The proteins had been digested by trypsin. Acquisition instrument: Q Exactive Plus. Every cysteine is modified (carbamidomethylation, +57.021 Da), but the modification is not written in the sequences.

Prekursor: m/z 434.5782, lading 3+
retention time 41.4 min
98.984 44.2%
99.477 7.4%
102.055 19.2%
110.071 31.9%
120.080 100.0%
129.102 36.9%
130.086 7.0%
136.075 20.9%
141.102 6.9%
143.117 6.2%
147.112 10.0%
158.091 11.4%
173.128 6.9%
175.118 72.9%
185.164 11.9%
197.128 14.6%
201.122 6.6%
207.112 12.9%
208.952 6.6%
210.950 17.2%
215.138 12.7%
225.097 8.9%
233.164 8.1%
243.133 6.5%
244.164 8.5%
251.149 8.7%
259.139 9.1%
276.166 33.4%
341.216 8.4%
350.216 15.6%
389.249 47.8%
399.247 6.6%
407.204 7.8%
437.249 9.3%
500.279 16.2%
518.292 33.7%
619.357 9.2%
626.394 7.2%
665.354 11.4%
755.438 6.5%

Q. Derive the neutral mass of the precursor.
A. The m/z less the proton mass (1.00728), all multiplied by 3, is 1300.713 Da.

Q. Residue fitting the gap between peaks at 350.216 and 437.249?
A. Observed difference: 87.033. Matching residue: serine (S). Residue mass: 87.032.

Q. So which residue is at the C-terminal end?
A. R, arginine.

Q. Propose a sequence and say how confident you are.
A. VLHSISFELTR (confidence 0.99)

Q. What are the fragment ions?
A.
102.055	imm. E
110.071	imm. H
120.080	imm. F
158.091	y1-NH3
173.128	SI-CO internal
175.118	y1
185.164	a2
197.128	LT-H2O internal
201.122	SI internal
215.138	LT internal
225.097	HS internal
243.133	EL internal
251.149	LH internal
259.139	y2-NH3
276.166	y2
350.216	b3
389.249	y3
437.249	b4
500.279	y4-H2O
518.292	y4
619.357	b6-H2O
665.354	y5

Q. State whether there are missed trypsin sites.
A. Count: 0.